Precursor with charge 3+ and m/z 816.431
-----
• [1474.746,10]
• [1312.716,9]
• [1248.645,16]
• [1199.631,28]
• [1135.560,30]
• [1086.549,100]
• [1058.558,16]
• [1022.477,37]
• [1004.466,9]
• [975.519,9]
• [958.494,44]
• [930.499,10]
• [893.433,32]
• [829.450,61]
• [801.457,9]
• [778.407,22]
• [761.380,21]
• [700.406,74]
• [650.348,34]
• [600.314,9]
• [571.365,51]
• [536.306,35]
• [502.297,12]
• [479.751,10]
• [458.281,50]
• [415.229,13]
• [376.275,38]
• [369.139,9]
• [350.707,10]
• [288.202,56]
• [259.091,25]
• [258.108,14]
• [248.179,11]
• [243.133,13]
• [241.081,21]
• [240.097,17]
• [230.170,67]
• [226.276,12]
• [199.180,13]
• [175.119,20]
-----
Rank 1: [+229.1629]-K[+100.0160]LEEEQIILEDQNC[+57.0215]K[+229.1629]
Match probability: 90%
Calculated mass: 2446.2667 Da
Share of listed intensity explained: 85%
Cleavages seen: 14 of 14
Observed mass: 2446.271 Da
Residues whose order the peaks leave open: none
Peak labels: [(376.275, "y1"), (536.306, "y2"), (650.348, "y3"), (778.407, "y4"), (893.433, "y5"), (1022.477, "y6"), (1135.560, "y7"), (1248.645, "y8"), (458.281, "b1"), (571.365, "b2"), (700.406, "b3"), (350.707, "b3^2+"), (829.450, "b4"), (415.229, "b4^2+"), (958.494, "b5"), (479.751, "b5^2+"), (1086.549, "b6"), (1199.631, "b7"), (1312.716, "b8"), (761.380, "y4-17"), (1004.466, "y6-18"), (801.457, "a4"), (930.499, "a5"), (1058.558, "a6"), (240.097, "internal EQ-18"), (241.081, "internal EE-18"), (243.133, "internal LE"), (258.108, "internal EQ"), (259.091, "internal EE"), (230.170, "tag ion")]

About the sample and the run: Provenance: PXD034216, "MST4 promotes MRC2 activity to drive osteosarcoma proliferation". Taxon: Homo sapiens. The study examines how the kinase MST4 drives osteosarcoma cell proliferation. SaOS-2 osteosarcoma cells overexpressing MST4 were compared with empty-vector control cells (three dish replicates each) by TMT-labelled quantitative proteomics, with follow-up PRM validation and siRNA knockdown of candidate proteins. Recorded for this sample: strain: SaOS-2; material: osteosarcoma cells; tmt mix: MST4 overexpression and empty vector control, three replicates each. Protease for the digest: trypsin. The measurements used Orbitrap Fusion as the mass spectrometer and HCD for fragmentation.